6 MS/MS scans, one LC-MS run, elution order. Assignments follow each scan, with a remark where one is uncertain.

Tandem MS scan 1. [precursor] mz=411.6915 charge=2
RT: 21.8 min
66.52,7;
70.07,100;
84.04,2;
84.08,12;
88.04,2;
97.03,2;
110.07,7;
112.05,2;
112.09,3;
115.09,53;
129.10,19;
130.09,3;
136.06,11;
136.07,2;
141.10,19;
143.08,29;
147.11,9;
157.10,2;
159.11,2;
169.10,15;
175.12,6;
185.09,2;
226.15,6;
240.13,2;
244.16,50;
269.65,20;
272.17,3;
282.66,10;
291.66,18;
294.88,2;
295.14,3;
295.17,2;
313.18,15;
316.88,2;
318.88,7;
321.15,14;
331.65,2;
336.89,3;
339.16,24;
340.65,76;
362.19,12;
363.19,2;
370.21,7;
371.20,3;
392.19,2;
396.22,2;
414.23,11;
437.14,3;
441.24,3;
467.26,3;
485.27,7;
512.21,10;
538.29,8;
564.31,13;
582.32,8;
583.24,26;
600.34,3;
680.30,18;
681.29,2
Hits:
- APAT[+79.9663]SAPK (0.65)
- APATS[+79.9663]APK (0.30)
The site of the modification is ambiguous.
Source protein: Nascent polypeptide associated complex subunit alpha (NACA, A0A1D5QEZ4)
What each peak is under the best match: 70.07 [immonium P], 84.08 [immonium K-17], 129.10 [y1-18], 130.09 [y1-17], 141.10 [a2], 147.11 [y1], 169.10 [b2], 226.15 [y2-18], 240.13 [b3], 244.16 [y2], 437.14 [int. PAT[+79.9663]S], 485.27 [y5-98], 583.24 [y5]

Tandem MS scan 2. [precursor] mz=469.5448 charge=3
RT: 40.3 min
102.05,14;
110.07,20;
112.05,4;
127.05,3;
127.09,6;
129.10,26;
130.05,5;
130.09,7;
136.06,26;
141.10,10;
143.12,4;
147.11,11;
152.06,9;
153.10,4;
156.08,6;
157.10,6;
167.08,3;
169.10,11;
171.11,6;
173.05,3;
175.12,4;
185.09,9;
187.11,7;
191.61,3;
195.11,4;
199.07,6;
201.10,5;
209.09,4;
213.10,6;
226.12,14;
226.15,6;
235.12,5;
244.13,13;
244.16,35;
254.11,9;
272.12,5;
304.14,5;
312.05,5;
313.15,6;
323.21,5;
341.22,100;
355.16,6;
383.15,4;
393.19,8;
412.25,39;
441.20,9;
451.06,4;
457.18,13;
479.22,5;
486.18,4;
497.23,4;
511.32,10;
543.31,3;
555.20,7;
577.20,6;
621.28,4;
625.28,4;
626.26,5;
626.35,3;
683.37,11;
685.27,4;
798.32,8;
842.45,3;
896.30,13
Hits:
- DKS[+79.9663]PSEGDVAPPK (0.90)
- DKSPS[+79.9663]EGDVAPPK (0.05)
The site of the modification is ambiguous.
What each peak is under the best match: 102.05 [immonium E], 129.10 [y1-18], 130.09 [y1-17], 141.10 [int. AP-28], 147.11 [y1], 157.10 [int. PS-28], 167.08 [int. PS-18], 169.10 [int. AP], 171.11 [y3(2+)], 173.05 [int. GD], 185.09 [int. PS], 195.11 [int. PP], 226.12 [b2-18], 226.15 [y2-18], 244.13 [b2], 244.16 [y2], 272.12 [int. GDV], 313.15 [b3-98], 323.21 [y3-18], 341.22 [y3], 412.25 [y4], 486.18 [int. PSEGD], 497.23 [b5-98], 511.32 [y5], 577.20 [b5-18], 626.35 [y6], 683.37 [y7], 798.32 [b8-98], 896.30 [b8]

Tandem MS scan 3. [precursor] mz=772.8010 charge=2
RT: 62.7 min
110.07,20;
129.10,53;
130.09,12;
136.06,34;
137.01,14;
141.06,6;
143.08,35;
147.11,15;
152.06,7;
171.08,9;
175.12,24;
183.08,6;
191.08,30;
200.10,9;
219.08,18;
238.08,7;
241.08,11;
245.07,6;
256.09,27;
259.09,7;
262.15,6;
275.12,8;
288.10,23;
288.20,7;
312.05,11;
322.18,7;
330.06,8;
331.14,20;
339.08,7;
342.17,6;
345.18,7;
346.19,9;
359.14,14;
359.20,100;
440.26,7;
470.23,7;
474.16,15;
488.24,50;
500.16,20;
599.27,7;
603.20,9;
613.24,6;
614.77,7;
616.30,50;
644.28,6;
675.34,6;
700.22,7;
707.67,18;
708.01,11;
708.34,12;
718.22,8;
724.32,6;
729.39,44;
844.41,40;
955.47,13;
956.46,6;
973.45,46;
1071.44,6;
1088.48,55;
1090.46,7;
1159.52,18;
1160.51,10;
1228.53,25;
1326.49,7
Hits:
- SMS[+79.9663]ADEDLQEPSR (0.99)
What each peak is: 175.12 [y1], 191.08 [a2], 219.08 [b2], 245.07 [int. DE], 262.15 [y2], 288.10 [b3-98], 342.17 [y3-17], 359.14 [b4-98], 359.20 [y3], 470.23 [y4-18], 474.16 [b5-98], 488.24 [y4], 599.27 [y5-17], 603.20 [b6-98], 614.77 [y11-98(2+)], 616.30 [y5], 718.22 [b7-98], 729.39 [y6], 844.41 [y7], 973.45 [y8], 1088.48 [y9], 1159.52 [y10], 1228.53 [y11-98]

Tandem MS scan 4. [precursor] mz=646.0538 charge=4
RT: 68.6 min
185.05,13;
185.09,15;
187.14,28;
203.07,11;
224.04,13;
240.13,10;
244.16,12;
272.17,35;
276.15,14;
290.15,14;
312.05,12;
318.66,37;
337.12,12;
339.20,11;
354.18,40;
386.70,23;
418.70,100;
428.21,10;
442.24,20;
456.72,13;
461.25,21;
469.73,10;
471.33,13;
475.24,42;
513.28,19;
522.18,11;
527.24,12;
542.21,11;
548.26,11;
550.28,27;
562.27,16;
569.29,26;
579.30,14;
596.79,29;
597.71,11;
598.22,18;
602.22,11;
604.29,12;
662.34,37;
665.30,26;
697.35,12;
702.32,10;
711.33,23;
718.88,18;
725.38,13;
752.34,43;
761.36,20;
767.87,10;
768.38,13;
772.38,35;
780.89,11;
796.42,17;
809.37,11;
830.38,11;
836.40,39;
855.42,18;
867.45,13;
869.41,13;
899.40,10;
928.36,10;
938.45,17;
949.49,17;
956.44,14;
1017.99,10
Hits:
- ARVDHGAEIITQS[+79.9663]PSRSSVAS[+79.9663]PR (0.75)
- ARVDHGAEIIT[+79.9663]QSPSRSSVAS[+79.9663]PR (0.05)
- ARVDHGAEIITQS[+79.9663]PSRSS[+79.9663]VASPR (0.05)
The site of the modification is ambiguous.
Source protein: Microtubule-associated protein 2 (Map2, P15146)
What each peak is under the best match: 272.17 [y2], 290.15 [b5(2+)], 318.66 [b6(2+)], 354.18 [b7(2+)], 418.70 [b8(2+)], 442.24 [b4], 475.24 [b9(2+)], 513.28 [y10-98(2+)], 548.26 [b15(3+)], 562.27 [y10(2+)], 579.30 [b5], 711.33 [y13-98(2+)], 752.34 [y20(3+)], 767.87 [y14-98(2+)], 836.40 [b8], 949.49 [b9]

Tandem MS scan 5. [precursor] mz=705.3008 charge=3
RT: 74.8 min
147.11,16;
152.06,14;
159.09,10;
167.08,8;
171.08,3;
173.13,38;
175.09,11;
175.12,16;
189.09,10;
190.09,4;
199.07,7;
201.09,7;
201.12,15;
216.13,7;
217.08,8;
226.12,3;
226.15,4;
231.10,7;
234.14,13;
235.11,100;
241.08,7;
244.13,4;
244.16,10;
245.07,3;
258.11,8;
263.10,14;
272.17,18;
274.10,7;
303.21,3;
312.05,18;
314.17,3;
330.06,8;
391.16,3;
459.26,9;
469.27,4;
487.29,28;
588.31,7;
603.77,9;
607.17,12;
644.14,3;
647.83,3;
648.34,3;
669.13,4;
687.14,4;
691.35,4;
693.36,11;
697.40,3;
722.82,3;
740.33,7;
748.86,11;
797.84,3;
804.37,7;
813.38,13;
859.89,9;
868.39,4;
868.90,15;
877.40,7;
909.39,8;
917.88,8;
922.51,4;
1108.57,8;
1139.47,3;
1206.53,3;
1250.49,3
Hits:
- DFQEDSWGETKHS[+79.9663]PGVSK (0.95)
What each peak is: 147.11 [y1], 159.09 [immonium W], 216.13 [y2-18], 217.08 [int. ED-28], 226.12 [int. GVS-18], 231.10 [int. ET], 234.14 [y2], 235.11 [a2], 244.13 [int. GVS], 245.07 [int. ED], 258.11 [int. QE], 263.10 [b2], 391.16 [b3], 469.27 [y5-18], 487.29 [y5], 603.77 [y11(2+)], 647.83 [y12-98(2+)], 691.35 [y13-98(2+)], 693.36 [y7-98], 740.33 [y13(2+)], 748.86 [y14-98(2+)], 797.84 [y14(2+)], 813.38 [y15-98(2+)], 877.40 [y16-98(2+)], 917.88 [y16-17(2+)], 922.51 [y9-98], 1108.57 [y11-98], 1206.53 [y11]

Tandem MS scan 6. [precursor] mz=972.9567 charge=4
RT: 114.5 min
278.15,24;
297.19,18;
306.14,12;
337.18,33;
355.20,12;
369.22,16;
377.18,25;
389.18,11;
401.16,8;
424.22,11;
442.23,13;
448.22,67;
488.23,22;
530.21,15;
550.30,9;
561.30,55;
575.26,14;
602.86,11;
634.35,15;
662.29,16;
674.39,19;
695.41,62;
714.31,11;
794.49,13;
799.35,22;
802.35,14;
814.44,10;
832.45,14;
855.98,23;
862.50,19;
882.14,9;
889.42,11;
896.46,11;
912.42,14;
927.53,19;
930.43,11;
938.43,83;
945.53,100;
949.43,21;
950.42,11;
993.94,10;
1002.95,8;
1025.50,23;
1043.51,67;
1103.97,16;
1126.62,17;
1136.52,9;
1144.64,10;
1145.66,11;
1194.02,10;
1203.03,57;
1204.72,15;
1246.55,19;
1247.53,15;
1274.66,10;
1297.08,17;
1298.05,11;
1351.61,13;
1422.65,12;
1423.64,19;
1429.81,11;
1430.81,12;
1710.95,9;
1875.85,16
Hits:
- T[+79.9663]PPKDLPTIPGVTSPTSDEPPMQASQSHLHSSPEDK (0.99)
Source protein: Eukaryotic translation initiation factor 4E-binding protein 1 (Eif4ebp1, Q62622)
What each peak is: 278.15 [b3-98], 355.20 [int. PGVT], 401.16 [int. PTSD], 442.23 [int. PGVTS], 488.23 [y4], 530.21 [int. PTSDE], 550.30 [b11-98(2+)], 575.26 [y5], 634.35 [b6-98], 662.29 [y6], 714.31 [b6-18], 799.35 [y7], 802.35 [y22(3+)], 832.45 [b8-98], 912.42 [b8-18], 930.43 [b8], 938.43 [y17(2+)], 945.53 [b9-98], 949.43 [y27(3+)], 993.94 [y18-18(2+)], 1002.95 [y18(2+)], 1025.50 [b9-18], 1043.51 [b9], 1103.97 [y20(2+)], 1136.52 [y10], 1194.02 [y22-18(2+)], 1203.03 [y22(2+)], 1246.55 [y23(2+)], 1297.08 [y24(2+)], 1351.61 [y12], 1422.65 [y13], 1423.64 [y27(2+)], 1875.85 [y17]

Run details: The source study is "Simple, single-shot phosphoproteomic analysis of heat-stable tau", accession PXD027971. Organisms in this study: Macaca mulatta and Rattus norvegicus. Heat-stable (boiled, high salt, beta-mercaptoethanol) brain lysate; DTT or TCEP reduction, iodoacetamide alkylation, trypsin digestion, C18 desalting; total or TiO2-enriched phosphopeptides; nanoAcquity C18 140 min gradient, Q Exactive Plus, top-20 DDA HCD. The protease used was trypsin.